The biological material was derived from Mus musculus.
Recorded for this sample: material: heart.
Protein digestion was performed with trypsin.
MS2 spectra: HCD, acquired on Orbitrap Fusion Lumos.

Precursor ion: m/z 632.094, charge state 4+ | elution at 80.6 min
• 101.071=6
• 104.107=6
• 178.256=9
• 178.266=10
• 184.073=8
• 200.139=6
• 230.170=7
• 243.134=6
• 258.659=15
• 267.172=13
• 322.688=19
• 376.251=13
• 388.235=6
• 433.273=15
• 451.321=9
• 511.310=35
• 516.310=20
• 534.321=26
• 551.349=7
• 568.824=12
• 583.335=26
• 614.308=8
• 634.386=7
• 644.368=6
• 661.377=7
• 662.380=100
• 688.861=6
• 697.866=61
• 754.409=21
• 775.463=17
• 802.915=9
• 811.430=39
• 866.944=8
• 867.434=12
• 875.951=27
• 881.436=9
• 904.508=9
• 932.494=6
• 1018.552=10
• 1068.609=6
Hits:
- [TMTpro]-AGTQIENIEEDFRN[Ammonia-loss]GLK[TMTpro], probability 0.70
Measured neutral mass: 2524.347 Da
Interpreted peaks:
y1+ 451.321
y6++ 511.310
y7++ 568.824
y9++ 697.866
y10++ 754.409
y11++ 811.430
y12++ 875.951
y13++ 932.494
b1+ 376.251
b2+ 433.273
b3+ 534.321
b4+ 662.380
b5+ 775.463
b6+ 904.508
b7+ 1018.552
y9-H2O++ 688.861
y11-NH3++ 802.915
y12-H2O++ 866.944
y12-NH3++ 867.434
b3-H2O+ 516.310
b4-H2O+ 644.368
a4+ 634.386
IE internal 243.134
immonium Q 101.071